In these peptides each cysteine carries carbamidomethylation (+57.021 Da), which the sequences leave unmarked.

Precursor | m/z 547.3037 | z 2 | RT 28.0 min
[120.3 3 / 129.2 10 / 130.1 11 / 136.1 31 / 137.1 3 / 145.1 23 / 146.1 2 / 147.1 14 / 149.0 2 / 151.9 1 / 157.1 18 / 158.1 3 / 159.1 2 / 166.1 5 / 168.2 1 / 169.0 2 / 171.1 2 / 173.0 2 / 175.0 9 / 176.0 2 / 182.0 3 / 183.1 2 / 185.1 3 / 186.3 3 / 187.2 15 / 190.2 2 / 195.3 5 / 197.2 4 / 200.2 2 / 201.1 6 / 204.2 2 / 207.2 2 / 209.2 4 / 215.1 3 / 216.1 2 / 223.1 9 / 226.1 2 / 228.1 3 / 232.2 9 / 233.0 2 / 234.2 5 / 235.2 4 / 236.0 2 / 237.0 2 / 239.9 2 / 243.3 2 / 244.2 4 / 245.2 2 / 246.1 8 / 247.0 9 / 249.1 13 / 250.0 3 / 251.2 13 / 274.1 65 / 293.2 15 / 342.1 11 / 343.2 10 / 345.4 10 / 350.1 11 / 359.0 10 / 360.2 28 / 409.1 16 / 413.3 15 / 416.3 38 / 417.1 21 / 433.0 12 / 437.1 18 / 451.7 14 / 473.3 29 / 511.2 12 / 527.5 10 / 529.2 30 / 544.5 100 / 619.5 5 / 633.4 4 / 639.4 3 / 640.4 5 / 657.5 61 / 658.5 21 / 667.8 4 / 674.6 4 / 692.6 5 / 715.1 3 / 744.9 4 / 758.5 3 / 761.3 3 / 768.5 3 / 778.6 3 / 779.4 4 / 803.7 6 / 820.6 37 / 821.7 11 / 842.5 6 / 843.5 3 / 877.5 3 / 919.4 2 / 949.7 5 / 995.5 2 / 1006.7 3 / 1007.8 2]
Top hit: SGEYLAIGRK - confident
Modifications: none
Calculated mass: 1092.5928 Da
Cleavages seen: 8 of 9
Neutral mass: 1092.593 Da
Residues whose order the peaks leave open: G8-R9
Peak labels: y1-18 at 129.2, y1-17 at 130.1, Y immonium at 136.1, b2 at 145.1, y1 at 147.1, a3 at 246.1, b3 at 274.1, y3-18 at 342.1, y3 at 360.2, a4 at 409.1, b4 at 437.1, y4 at 473.3, y5 at 544.5, y6-17 at 640.4, y6 at 657.5, y6 isotope at 658.5, y7 at 820.6, y7 isotope at 821.7, y8 at 949.7, y9 at 1006.7, y9 isotope at 1007.8

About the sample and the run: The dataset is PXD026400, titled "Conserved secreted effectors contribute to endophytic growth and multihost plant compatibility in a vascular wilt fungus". The biological material was derived from Fusarium oxysporum f. sp. lycopersici 4287. Experimental condition: strain: 4287; extract: secreted proteins, 3 kDa cutoff concentrate, in-gel trypsin digest. Enzyme used for proteolysis: trypsin. Instrument = LTQ Orbitrap Elite. MS2 resolution: low (0.5 m/z tolerance).